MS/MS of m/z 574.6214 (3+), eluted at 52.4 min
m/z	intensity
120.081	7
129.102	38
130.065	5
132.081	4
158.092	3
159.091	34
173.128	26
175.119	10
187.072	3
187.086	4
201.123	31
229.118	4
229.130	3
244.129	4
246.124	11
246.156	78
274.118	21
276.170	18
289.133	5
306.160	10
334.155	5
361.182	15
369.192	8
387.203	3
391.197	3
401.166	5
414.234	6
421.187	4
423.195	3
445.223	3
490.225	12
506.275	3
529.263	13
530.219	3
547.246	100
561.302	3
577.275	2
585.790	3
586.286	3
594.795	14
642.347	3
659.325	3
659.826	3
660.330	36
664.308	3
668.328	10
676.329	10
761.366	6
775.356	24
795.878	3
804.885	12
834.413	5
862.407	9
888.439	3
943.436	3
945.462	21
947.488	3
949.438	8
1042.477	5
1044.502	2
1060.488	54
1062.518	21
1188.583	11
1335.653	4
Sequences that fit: {"ISWFKN(+0.98)GLDLGEDAR": "99%"}
Modified residues: deamidation on N6
Precursor error: +0.2 ppm
Matched intensity: 85%
Bond coverage: 14 of 14
Source protein: Myosin-binding protein C, cardiac-type (MYBPC3, Q14896)
Protein's organism: Homo sapiens
Order not fixed by the main ion series: none
Fragment matches: 120.081 immonium F; 158.092 y1-NH3; 159.091 immonium W; 173.128 a2; 175.119 y1; 187.072 int GE; 201.123 b2; 229.118 int LD; 229.130 y2-NH3; 244.129 int KN(+0.98); 246.124 int SW-CO; 246.156 y2; 274.118 int SW; 276.170 int FK; 306.160 int WF-CO; 334.155 int WF; 361.182 y3; 369.192 b3-H2O; 387.203 b3; 391.197 int FKN(+0.98); 401.166 int N(+0.98)GLD; 414.234 int KN(+0.98)GL; 421.187 int SWF; 490.225 y4; 530.219 y5-NH3; 547.246 y5; 577.275 int WFKN(+0.98); 585.790 y11-H2O^2; 586.286 y11-NH3^2; 594.795 y11^2; 659.325 y12-H2O^2; 659.826 y12-H2O^2 isotope; 660.330 y6; 668.328 y12^2; 761.366 y13^2; 775.356 y7; 795.878 y14-H2O^2; 804.885 y14^2; 834.413 b7; 888.439 y8; 945.462 y9; 947.488 b8; 1042.477 y10-H2O; 1060.488 y10; 1062.518 b9; 1188.583 y11; 1335.653 y12

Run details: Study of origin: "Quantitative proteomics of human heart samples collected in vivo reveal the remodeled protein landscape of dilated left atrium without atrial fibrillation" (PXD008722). The sample comes from Homo sapiens. Proteolysis was carried out with trypsin. Measured on Q Exactive (HCD).